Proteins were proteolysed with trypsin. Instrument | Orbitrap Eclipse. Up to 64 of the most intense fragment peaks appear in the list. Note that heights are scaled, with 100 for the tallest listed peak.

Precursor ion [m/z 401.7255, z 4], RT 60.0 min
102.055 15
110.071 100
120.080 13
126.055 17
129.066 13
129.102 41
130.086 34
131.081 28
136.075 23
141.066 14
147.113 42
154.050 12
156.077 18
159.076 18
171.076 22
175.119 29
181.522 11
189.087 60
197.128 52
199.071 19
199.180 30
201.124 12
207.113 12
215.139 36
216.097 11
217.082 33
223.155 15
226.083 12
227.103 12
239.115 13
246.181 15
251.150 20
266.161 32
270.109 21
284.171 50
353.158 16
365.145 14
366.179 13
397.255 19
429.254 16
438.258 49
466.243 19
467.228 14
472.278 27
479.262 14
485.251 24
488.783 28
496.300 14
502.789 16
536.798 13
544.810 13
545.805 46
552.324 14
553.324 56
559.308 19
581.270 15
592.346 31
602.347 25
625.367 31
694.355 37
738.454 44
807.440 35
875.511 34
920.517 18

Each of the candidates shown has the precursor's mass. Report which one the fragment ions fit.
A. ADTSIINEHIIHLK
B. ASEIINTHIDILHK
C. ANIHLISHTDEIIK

Choice B, ASEIINTHIDILHK. Matched b and y ions stand at 2 for A, 11 for B and 1 for C.

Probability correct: 99%
What each peak is: {"102.055": "E immonium", "110.071": "H immonium", "129.102": "y1-18", "130.086": "y1-17", "131.081": "a2", "141.066": "b2-18", "147.113": "y1", "159.076": "b2", "266.161": "y2-18", "270.109": "b3-18", "284.171": "y2", "353.158": "int. NTH", "366.179": "int. HID", "397.255": "y3", "429.254": "y7-18^2+", "438.258": "y7^2+", "466.243": "int. INTH", "467.228": "int. THID", "479.262": "int. HIDI", "488.783": "y8^2+", "536.798": "y9-18^2+", "545.805": "y9^2+", "602.347": "y10^2+", "625.367": "y5", "738.454": "y6", "875.511": "y7"}